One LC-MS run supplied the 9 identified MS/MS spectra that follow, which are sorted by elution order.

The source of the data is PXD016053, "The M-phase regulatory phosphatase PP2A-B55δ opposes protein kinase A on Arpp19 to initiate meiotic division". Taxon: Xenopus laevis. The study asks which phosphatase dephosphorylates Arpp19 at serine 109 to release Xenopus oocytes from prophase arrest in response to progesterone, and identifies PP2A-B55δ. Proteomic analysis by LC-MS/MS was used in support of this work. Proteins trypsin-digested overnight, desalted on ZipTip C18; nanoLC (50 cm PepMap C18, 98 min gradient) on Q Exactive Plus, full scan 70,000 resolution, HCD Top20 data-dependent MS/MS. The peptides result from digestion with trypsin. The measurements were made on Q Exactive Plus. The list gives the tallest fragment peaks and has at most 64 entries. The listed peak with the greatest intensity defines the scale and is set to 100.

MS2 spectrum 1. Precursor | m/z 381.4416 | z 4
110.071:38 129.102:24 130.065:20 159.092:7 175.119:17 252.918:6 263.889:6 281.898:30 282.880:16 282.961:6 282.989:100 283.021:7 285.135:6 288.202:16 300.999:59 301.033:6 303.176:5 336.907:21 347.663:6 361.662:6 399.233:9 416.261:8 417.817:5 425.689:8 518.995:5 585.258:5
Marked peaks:
  175.119 y_1 +R
  288.202 y_2 +L
  416.261 y_3 +Q
  285.135 b_2 +HF
  585.258 b_4 +YH
  361.662 b_5^2 +H
  425.689 b_7^2 +AG
  399.233 y_3-NH3
  110.071 H immonium
  159.092 W immonium
Peptide candidates: {"HFYHHAGWAQLR": "99%"}
Formula: C72H95N23O15; Monoisotopic mass: 1521.7378 Da

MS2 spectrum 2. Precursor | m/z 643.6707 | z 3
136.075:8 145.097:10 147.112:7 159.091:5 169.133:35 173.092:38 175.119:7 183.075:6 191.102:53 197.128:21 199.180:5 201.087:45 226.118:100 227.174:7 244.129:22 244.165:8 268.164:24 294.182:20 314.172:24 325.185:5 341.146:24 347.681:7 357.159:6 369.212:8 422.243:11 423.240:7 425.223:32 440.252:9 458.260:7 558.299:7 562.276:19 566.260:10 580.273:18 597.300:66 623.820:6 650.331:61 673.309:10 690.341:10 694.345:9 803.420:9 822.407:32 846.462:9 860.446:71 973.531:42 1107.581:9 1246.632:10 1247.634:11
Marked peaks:
  191.102 y_2 +TA
  458.260 y_5 +PVA
  1107.581 y_11
  597.300 b_6
  694.345 b_7 +P
  347.681 b_7^2
  822.407 b_8 +Q
  558.299 b_11^2 +PPV
  1246.632 b_12 +M
  623.820 b_12^2
  173.092 y_2-H2O
  244.129 y_3-H2O
  440.252 y_5-H2O
  226.118 b_5-H2O^2
  580.273 b_6-NH3
  169.133 int(PV-CO)
  197.128 int(PV)
  268.164 int(PVA)
  294.182 int(PPV)
  325.185 int(QPV)
  341.146 int(PDQ)
  357.159 int(MPQ)
  369.212 int(PVAT)
  422.243 int(QPPV)
  425.223 int(PPVM)
  566.260 int(PDQPQ)
  650.331 int(PQPPVM)
  1247.634 b_12 13C
Peptide candidates: {"GAKPDQPQPPVMPQPVATA": "90%"}
Formula: C85H137N23O26S; Monoisotopic mass: 1927.9826 Da

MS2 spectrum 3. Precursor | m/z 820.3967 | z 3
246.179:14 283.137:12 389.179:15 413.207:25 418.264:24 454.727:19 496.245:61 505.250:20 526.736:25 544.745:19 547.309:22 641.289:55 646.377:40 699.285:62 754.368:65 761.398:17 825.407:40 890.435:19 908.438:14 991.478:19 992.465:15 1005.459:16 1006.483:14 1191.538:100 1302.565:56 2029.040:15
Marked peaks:
  246.179 y_2 +VK
  418.264 y_4 +TA
  547.309 y_5 +E
  646.377 y_6 +V
  761.398 y_7 +D
  890.435 y_8 +E
  1005.459 y_9 +D
  1191.538 y_11 +GE
  283.137 b_3 +NPA
  641.289 b_7
  754.368 b_8 +L
  825.407 b_9 +A
  1302.565 y_12-NH3
  908.438 b_10-H2O
Peptide candidates: {"NPATGEALATTIQGEDEDVETAVK": "99%"}
Formula: C102H167N27O43; Monoisotopic mass: 2458.1711 Da

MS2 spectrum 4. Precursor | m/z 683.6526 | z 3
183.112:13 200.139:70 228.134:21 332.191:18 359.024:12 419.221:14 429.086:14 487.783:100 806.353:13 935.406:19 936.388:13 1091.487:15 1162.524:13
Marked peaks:
  332.191 y_3 +ANK
  419.221 y_4 +S
  806.353 y_7 +EEE
  1091.487 y_10 +GVE
  1162.524 y_11 +A
  228.134 b_2 +NI
  200.139 a_2
Peptide candidates: {"NIADLMTQAGVEEEESANK": "90%"}
Formula: C83H137N23O35S; Monoisotopic mass: 2047.9368 Da

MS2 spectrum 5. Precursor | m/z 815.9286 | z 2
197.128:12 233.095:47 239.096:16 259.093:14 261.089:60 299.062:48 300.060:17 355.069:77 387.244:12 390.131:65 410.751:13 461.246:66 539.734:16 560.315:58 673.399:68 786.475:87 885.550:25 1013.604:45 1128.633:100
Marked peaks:
  461.246 y_5
  560.315 y_6 +V
  673.399 y_7 +L
  786.475 y_8 +I
  885.550 y_9 +V
  1013.604 y_10 +Q
  1128.633 y_11 +D
  261.089 b_2 +ME
  390.131 b_3 +E
  233.095 a_2
  259.093 int(EE)
Peptide candidates: {"MEEIDQVILVGGATR": "99%"}
Formula: C69H119N19O24S; Monoisotopic mass: 1629.8396 Da

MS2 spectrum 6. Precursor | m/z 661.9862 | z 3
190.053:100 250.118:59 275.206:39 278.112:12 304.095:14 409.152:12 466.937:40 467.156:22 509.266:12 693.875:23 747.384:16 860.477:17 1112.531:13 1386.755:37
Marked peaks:
  275.206 y_2 +KK
  747.384 y_6
  860.477 y_7 +I
  1386.755 y_13
  693.875 y_13^2
  190.053 b_1 +[Acetyl]-M[Oxidation]
  304.095 b_2 +N
  467.156 b_3 +Y
  250.118 int(NY-CO)
  278.112 int(NY)
  409.152 int(NYM)
Peptide candidates: {"[Acetyl]-M[Oxidation]NYMPGTASLIEDIDKK": "90%"}
Formula: C85H138N20O30S2; Monoisotopic mass: 1982.9329 Da

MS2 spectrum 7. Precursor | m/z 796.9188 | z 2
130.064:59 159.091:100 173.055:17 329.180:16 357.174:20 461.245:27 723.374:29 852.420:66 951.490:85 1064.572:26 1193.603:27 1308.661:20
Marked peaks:
  461.245 y_4
  723.374 y_6 +YV
  852.420 y_7 +E
  951.490 y_8 +V
  1064.572 y_9 +L
  1193.603 y_10 +E
  329.180 int(TLN)
  357.174 int(LNE)
Peptide candidates: {"ATLNELVEYVATNR": "90%"}
Formula: C69H113N19O24; Monoisotopic mass: 1591.8206 Da

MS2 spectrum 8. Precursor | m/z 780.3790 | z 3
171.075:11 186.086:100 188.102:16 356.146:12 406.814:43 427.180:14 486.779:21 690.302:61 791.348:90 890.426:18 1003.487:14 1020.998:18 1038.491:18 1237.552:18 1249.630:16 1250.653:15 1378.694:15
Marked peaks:
  690.302 y_6
  791.348 y_7 +T
  890.426 y_8 +V
  1003.487 y_9 +L
  1249.630 y_11 +FV
  1378.694 y_12 +E
  1020.998 y_18^2
  171.075 b_2 +[Acetyl]-AG
  1237.552 b_11
  186.086 int(GQ)
  356.146 int(PEE)
  427.180 int(PEEA)
Peptide candidates: {"[Acetyl]-AGQPEEAVHEFVLVTGAEEER": "90%"}
Formula: C101H155N27O37; Monoisotopic mass: 2338.1077 Da

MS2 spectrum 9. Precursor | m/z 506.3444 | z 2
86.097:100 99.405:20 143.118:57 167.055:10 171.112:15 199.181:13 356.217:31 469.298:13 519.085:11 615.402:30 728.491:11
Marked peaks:
  615.402 y_5
  728.491 y_6 +I
  171.112 b_2 +GL
  143.118 a_2
  356.217 int(LIE)
  86.097 L/I immonium
Peptide candidates: {"GLLIELLIK": "90%"}
Formula: C49H90N10O12; Monoisotopic mass: 1010.6740 Da